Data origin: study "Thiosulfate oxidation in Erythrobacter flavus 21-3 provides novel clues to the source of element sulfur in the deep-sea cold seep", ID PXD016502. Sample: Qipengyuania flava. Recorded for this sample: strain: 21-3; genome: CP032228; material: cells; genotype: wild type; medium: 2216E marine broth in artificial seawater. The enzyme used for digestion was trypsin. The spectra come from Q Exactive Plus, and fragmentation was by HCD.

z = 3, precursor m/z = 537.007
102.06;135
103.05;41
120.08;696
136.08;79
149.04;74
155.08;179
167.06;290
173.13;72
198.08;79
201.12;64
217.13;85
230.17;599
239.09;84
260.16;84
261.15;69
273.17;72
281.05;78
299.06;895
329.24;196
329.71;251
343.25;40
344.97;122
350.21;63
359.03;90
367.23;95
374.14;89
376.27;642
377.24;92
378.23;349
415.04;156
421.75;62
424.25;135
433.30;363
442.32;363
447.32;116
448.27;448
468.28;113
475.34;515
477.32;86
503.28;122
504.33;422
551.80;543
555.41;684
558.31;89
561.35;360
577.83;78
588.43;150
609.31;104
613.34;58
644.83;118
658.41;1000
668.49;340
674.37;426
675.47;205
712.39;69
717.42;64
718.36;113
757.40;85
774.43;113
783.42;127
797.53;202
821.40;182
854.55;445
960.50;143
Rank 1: [TMT6plex]-VLLIEGPPGAGK[TMT6plex] (prob. 99%)
PTMs: a TMT 6/10/11-plex tag on the N-terminus and a TMT 6/10/11-plex tag on K12; Chemical formula: C69[13C]8H131N15[15N]2O19; Explained intensity: 44%; Cleavages seen: 11 of 11; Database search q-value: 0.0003; Observed mass: 1607.999 Da
Ions assigned:
102.06 → imm(E)
230.17 → cleaved tag
329.24 → b1
329.71 → y5^2
376.27 → y1
378.23 → y6^2
433.30 → y2
442.32 → b2
504.33 → y3
555.41 → b3
561.35 → y4
658.41 → y5
668.49 → b4
797.53 → b5
854.55 → b6